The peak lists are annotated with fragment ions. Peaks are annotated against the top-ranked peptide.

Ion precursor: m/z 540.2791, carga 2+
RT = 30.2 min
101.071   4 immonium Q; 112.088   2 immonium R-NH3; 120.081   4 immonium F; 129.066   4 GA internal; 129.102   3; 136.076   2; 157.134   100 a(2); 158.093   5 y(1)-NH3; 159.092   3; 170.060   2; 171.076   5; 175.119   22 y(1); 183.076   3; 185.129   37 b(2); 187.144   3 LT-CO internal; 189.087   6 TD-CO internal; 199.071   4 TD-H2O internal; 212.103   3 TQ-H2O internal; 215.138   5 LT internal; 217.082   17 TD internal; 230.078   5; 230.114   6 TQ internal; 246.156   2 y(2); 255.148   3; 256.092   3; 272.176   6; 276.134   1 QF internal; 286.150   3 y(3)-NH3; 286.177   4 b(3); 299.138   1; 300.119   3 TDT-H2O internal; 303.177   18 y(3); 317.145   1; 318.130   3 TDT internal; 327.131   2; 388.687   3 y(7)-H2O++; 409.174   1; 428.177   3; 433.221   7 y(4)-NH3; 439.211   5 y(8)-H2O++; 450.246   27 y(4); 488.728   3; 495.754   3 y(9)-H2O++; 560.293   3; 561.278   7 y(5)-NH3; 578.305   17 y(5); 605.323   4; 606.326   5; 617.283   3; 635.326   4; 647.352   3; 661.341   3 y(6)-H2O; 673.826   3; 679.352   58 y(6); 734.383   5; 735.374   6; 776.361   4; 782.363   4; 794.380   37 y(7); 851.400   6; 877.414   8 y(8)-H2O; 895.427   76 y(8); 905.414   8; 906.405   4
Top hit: ALTDTQFGAR - 99%
Monoisotopic mass: 1078.5407 Da; Error: +2.7 ppm; Share of listed intensity explained: 83%; Cleavage: one end was not made by the enzyme

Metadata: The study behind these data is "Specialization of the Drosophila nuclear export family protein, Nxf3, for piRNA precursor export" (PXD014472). The material is from Drosophila melanogaster. The study asks how piRNA precursors from dual-strand clusters in Drosophila ovaries are exported from the nucleus, and identifies Bootlegger and Nxf3 as required factors. Nxf3 was immunoprecipitated from wild-type ovaries and its co-purifying proteins were identified by mass spectrometry. The sample: strain: w1118; material: ovary; genotype: wild type (control); time: 3-5 days old; treatment: Nxf3 immunoprecipitation; extract: anti-Nxf3 immunoprecipitate, on-bead trypsin digest. The protease used was trypsin. Spectra were acquired by HCD fragmentation; the instrument was Q Exactive HF.